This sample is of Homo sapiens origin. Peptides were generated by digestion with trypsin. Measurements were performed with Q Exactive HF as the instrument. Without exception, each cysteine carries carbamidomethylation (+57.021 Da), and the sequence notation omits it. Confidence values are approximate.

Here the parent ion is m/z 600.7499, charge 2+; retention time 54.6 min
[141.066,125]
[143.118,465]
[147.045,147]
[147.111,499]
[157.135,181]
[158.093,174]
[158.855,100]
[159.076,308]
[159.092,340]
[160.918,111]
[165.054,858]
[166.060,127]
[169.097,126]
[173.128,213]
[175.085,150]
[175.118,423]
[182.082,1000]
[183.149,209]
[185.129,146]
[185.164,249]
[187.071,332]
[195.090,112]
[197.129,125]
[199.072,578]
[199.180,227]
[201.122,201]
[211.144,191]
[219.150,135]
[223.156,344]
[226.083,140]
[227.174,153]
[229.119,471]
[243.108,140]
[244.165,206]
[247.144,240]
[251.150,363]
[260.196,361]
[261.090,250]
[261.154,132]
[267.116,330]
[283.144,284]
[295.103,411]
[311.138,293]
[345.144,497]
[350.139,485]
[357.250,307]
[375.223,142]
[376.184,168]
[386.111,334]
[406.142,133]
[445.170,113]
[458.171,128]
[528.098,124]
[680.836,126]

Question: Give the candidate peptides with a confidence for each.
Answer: GEYFVEMYY
ID confidence: 0.95

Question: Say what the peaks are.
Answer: 182.082 y1+, 345.144 y2+, 350.139 b3+, 187.071 b2+, 159.076 a2+, 458.171 y3-H2O+

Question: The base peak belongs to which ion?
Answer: The ion at m/z 182.082 is y1+, corresponding to the last residue (Y), charge 1+.

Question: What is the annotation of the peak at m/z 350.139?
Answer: The identity of the m/z 350.139 peak is b3+: the first 3 residues (GEY), charge 1+.